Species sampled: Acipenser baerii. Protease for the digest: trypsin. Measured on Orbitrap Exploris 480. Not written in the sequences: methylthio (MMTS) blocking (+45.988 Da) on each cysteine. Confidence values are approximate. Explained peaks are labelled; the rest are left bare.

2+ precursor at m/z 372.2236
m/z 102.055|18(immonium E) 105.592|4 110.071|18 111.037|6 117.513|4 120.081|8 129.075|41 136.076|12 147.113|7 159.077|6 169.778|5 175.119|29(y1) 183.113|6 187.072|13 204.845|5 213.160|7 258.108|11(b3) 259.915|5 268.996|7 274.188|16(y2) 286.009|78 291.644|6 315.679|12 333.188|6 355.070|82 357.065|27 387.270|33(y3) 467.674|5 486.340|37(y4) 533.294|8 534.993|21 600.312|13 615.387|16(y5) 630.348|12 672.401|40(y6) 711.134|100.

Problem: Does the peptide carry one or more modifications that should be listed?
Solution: Modifications to report: none.

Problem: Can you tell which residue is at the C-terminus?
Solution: Arginine, written R.

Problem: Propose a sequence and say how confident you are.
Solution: AGEVLVR
Estimated confidence: very strong, 99%

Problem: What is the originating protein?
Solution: Synaptic vesicle membrane protein VAT-1-like (EOD39_12491, A0A444UL21, Acipenser ruthenus), residues 74 to 80; number of other genes with the same peptide: 1.

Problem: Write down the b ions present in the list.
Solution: b3.

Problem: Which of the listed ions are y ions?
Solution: y1, y2, y3, y4, y5 and y6.

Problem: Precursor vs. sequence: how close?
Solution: The error is -1.5 ppm relative to the theoretical m/z of 372.2241.